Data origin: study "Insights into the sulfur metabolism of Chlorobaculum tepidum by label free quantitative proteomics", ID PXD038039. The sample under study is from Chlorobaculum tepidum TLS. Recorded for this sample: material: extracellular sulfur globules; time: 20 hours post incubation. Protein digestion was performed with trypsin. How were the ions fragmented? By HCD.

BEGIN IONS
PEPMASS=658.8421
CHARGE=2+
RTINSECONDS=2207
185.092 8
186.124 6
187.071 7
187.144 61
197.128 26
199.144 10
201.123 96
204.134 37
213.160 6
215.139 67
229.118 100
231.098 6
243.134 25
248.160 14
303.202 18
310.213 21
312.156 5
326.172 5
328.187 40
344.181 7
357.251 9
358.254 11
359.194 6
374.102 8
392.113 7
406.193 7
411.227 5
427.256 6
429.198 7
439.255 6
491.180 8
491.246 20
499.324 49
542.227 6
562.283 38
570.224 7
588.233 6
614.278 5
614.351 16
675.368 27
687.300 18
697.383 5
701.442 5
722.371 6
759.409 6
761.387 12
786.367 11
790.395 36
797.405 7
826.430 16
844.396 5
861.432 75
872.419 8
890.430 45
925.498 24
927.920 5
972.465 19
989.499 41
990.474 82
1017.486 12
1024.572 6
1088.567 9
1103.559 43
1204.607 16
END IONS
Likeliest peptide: DLVVEM[Oxidation]DPVVGK (secure, 99%)
Modifications: oxidation on M6
Elemental formula: C57H97N13O20S
Calculated mass: 1315.6694 Da
Mass error: +0.2 ppm
Matched intensity: 44%
Backbone bonds with an ion: 8 of 11
Protein: Succinate/fumarate oxidoreductase, iron-sulfur protein, putative (CT2041, Q8KAW0)
Organism: Chlorobaculum tepidum
Neutral mass: 1315.670 Da
Marked peaks: 204.134 y2 +GK, 303.202 y3 +V, 499.324 y5 +PV, 614.351 y6 +D, 761.387 y7 +M[Oxidation], 890.430 y8 +E, 989.499 y9 +V, 1088.567 y10 +V, 229.118 b2 +DL, 328.187 b3 +V, 427.256 b4 +V, 186.124 y2-H2O, 697.383 y7-CH4SO, 826.430 y8-CH4SO, 872.419 y8-H2O, 925.498 y9-CH4SO, 972.465 y9-NH3, 1024.572 y10-CH4SO, 201.123 a2, 312.156 internal DPV, 374.102 internal EM[Oxidation]D-H2O, 392.113 internal EM[Oxidation]D, 411.227 internal DPVV, 491.180 internal VEM[Oxidation]D
Apparently also in the isolation window: LTIEADIANETK, charge 2, m/z 659.35; its peaks: 215.139 b2, 248.160 y2, 491.246 y4, 562.283 y5, 675.368 y6, 790.395 y7, 861.432 y8, 990.474 y9, 1103.559 y10, 1204.607 y11